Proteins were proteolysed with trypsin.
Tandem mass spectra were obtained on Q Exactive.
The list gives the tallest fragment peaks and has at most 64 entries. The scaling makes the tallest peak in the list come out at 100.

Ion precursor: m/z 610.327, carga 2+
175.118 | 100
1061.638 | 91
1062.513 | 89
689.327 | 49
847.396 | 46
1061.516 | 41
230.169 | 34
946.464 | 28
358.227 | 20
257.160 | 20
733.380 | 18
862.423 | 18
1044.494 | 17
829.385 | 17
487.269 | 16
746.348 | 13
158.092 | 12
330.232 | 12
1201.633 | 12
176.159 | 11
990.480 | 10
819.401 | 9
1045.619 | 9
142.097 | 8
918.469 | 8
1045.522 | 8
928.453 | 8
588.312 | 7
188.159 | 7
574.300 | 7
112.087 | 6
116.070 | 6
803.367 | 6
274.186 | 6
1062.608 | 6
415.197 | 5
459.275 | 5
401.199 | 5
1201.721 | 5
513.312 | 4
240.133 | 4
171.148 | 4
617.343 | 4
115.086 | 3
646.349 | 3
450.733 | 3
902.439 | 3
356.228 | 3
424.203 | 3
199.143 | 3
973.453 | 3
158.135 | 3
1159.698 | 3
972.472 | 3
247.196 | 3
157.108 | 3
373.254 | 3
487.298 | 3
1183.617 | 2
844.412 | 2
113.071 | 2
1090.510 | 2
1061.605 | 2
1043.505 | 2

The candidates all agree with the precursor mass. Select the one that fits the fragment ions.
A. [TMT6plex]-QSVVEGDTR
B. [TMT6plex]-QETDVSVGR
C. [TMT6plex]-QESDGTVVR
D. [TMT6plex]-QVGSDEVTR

The answer is [TMT6plex]-QESDGTVVR, option C. Number of matched b and y ions: 4 for A, 7 for B, 14 for C and 4 for D.

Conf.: confident, 99%
Labelled peaks: R-NH3 immonium = 112.087 | y1-H2O+ = 157.108 | y1-NH3+ = 158.092 | internal VV-CO = 171.148 | y1+ = 175.118 | internal VV = 199.143 | whole tag = 230.169 | y2-NH3+ = 257.160 | y2+ = 274.186 | a1+ = 330.232 | y3-NH3+ = 356.228 | b1+ = 358.227 | y3+ = 373.254 | a2+ = 459.275 | b2+ = 487.269 | y5-H2O+ = 513.312 | b3+ = 574.300 | y6+ = 646.349 | b4+ = 689.327 | y7+ = 733.380 | b5+ = 746.348 | a6+ = 819.401 | b6-H2O+ = 829.385 | y8-H2O+ = 844.412 | b6+ = 847.396 | y8+ = 862.423 | a7+ = 918.469 | b7-H2O+ = 928.453 | b7+ = 946.464 | b8+ = 1045.522